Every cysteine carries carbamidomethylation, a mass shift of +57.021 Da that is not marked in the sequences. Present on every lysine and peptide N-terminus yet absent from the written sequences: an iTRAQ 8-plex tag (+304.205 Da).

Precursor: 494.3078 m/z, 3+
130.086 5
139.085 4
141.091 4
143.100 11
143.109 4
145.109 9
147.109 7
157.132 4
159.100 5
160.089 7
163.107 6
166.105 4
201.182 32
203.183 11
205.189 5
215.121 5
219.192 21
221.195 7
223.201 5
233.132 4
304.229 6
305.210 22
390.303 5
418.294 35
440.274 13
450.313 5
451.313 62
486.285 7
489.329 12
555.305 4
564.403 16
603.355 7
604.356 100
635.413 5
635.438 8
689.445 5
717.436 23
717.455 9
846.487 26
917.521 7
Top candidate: LADLEALK
Match confidence: tentative
Next best: IADIEALK (tentative)
I/L variants: identical fragment masses.
Precursor neutral mass: 1479.902 Da
Peak annotations under the best match:
130.086 5 unknown
139.085 4 unknown
141.091 4 unknown
143.100 11 unknown
143.109 4 unknown
145.109 9 unknown
147.109 7 unknown
157.132 4 unknown
159.100 5 unknown
160.089 7 unknown
163.107 6 unknown
166.105 4 unknown
201.182 32 unknown
203.183 11 unknown
205.189 5 unknown
215.121 5 unknown
219.192 21 unknown
221.195 7 unknown
223.201 5 unknown
233.132 4 unknown
304.229 6 unknown
305.210 22 intact tag
390.303 5 a1
418.294 35 b1
440.274 13 unknown
450.313 5 unknown
451.313 62 y1
486.285 7 unknown
489.329 12 b2
555.305 4 unknown
564.403 16 y2
603.355 7 unknown
604.356 100 b3
635.413 5 unknown
635.438 8 y3
689.445 5 a4
717.436 23 b4
717.455 9 unknown
846.487 26 b5
917.521 7 b6

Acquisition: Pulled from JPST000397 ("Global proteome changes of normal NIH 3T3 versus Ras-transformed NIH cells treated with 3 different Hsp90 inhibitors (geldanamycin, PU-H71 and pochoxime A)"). Organism of origin: Mus musculus. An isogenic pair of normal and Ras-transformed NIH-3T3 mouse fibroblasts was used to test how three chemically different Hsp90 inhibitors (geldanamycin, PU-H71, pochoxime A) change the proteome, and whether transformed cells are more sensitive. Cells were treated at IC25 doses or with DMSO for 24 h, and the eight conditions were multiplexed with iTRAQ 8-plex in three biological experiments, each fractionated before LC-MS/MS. The sample: material: cultured fibroblast cells; time: 24 h treatment; medium: DMEM with 10% fetal bovine serum; mixed in run: normal NIH-3T3 and Ras-transformed NIH-3T3 cells treated with vehicle (DMSO), geldanamycin, PU-H71 or pochoxime A. Protein cleavage by trypsin. The measurements were made on TripleTOF 5600.